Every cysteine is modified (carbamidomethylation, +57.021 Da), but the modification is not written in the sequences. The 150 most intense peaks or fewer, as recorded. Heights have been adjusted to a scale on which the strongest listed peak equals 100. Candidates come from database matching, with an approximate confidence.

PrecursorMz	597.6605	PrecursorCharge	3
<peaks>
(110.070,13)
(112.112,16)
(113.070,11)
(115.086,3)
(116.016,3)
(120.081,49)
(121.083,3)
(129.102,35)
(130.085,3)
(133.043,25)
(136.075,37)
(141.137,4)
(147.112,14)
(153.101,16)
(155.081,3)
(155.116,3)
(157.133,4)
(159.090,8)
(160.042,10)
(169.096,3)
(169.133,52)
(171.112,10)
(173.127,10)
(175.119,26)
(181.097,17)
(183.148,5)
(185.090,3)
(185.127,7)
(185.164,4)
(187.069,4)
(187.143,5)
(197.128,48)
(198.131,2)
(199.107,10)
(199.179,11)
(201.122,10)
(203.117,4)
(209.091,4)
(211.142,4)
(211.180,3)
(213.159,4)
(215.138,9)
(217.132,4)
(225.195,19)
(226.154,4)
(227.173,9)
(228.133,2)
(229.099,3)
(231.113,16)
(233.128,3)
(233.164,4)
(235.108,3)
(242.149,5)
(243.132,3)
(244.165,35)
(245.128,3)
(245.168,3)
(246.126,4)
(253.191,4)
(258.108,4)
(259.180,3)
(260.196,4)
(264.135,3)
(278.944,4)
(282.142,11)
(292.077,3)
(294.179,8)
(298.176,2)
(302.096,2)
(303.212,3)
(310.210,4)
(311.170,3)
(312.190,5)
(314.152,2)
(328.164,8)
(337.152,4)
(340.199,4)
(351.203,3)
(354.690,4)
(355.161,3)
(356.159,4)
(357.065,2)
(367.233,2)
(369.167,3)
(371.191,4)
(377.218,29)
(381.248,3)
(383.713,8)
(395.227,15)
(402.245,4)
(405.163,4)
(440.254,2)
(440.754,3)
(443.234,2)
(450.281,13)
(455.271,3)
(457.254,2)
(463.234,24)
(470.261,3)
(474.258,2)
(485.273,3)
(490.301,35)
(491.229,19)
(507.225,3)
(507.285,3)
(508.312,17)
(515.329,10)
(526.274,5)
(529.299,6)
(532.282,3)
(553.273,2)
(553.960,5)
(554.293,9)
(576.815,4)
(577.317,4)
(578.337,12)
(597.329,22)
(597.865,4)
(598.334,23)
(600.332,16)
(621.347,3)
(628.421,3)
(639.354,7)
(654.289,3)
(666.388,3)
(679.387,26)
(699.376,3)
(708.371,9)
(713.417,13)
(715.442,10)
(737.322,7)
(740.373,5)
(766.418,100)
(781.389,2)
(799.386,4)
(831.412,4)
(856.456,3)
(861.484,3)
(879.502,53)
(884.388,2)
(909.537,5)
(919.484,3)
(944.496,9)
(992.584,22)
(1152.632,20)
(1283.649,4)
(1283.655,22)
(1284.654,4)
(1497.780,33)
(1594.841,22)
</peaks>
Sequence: (+26)-LGPTLMCLLSTQFKR (strong, 90%)
Modified residues: an acetaldehyde adduct on the N-terminus
Calculated monoisotopic mass: 1789.9583 Da
Precursor mass error: +0.8 ppm
Share of listed intensity explained: 54%
Bonds covered: 13 of 14
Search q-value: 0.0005
Source protein: Peroxidasin homolog (PXDN, Q92626)
Position in protein: 1228-1242
Taxon: Homo sapiens
Order taken from the database: L1-G2
What each peak is: 112.112 a(1), 120.081 Imm-F, 121.083 Imm-F 13C, 133.043 Imm-C(cam), 155.081 GP internal, 169.133 a(2), 171.112 PT-CO internal, 173.127 LS-CO internal, 175.119 y(1), 181.097 PT-H2O internal, 187.143 TL-CO internal, 197.128 b(2), 198.131 b(2) 13C, 199.107 PT internal, 199.179 LL-CO internal, 201.122 LS internal, 215.138 TL internal, 217.132 y(3)-NH3^2+, 227.173 LL internal, 292.077 MC internal, 294.179 b(3), 303.212 y(2), 312.190 PTL internal, 340.199 y(5)^2+, 367.233 a(4), 377.218 b(4)-H2O, 383.713 y(6)^2+, 395.227 b(4), 405.163 LMC internal, 440.254 y(7)^2+, 443.234 PTLM internal, 450.281 y(3), 490.301 b(5)-H2O, 508.312 b(5), 532.282 y(13)^3+, 576.815 y(9)^2+, 577.317 y(9)^2+ 13C, 578.337 y(4), 621.347 b(6)-H2O, 639.354 b(6), 679.387 y(5), 766.418 y(6), 799.386 b(7), 861.484 y(7)-H2O, 879.502 y(7), 992.584 y(8), 1283.655 y(10), 1284.654 y(10) 13C, 1497.780 y(12), 1594.841 y(13)

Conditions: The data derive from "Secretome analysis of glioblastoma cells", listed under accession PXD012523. Taxonomy: Homo sapiens. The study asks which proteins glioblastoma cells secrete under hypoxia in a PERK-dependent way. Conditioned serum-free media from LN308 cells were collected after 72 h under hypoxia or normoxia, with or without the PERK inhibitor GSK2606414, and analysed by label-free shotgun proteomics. Recorded for this sample: strain: LN308 glioblastoma cell line; material: conditioned medium (secretome); medium: serum-free DMEM; extract: ethanol-precipitated proteins, tryptic digest. Proteins were digested with trypsin. Acquired on Q Exactive.